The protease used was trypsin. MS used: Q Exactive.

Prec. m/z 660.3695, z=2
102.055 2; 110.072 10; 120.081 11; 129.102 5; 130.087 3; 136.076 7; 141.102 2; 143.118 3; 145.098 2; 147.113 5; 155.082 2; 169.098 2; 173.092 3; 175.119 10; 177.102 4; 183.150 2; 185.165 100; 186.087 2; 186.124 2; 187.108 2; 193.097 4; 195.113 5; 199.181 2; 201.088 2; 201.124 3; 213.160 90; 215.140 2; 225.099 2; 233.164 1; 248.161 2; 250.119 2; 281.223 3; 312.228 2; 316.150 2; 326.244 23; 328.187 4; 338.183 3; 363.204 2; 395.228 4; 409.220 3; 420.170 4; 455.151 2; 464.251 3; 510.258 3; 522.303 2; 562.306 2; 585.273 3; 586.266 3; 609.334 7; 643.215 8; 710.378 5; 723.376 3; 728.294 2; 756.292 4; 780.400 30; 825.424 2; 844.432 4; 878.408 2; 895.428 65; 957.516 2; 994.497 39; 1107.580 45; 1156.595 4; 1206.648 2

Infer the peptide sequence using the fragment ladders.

The neutral mass of the precursor (m/z 660.3695, 2+) is 1318.724 Da.

Here is the y series, read from the C-terminus and starting from water plus a proton (19.018):
y1 175.119: +156.101 = R
y2 338.183: +163.064 = Y
y3 409.220: +71.037 = A
y4 522.303: +113.083 = L/I
y5 609.334: +87.031 = S
y6 723.376: +114.042 = N
y7 780.400: +57.024 = G
y8 895.428: +115.028 = D
y9 994.497: +99.069 = V
y10 1107.580: +113.083 = L/I
y11 1206.648: +99.068 = V
Step from the final y ion to the whole peptide (MH+): 113.08 = L/I

Take a proton (1.007) as the start and read the b series from the N-terminus:
b2 213.160: +212.153 = a gap, perhaps L/I + V
b3 326.244: +113.084 = L/I

The spectrum is assigned to LVLVDGNSLAYR, calculated mass 1318.725 Da. The masses do not tell L from I, so that choice is not read from the ladders.

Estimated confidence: 99%
Assignments: 175.119: y1; 338.183: y2; 409.220: y3; 522.303: y4; 609.334: y5; 723.376: y6; 780.400: y7; 895.428: y8; 994.497: y9; 1107.580: y10; 1206.648: y11; 213.160: b2; 326.244: b3; 878.408: y8-NH3; 185.165: a2; 201.124: int(SL); 312.228: int(VLV); 328.187: int(LVD); 136.076: Imm-Y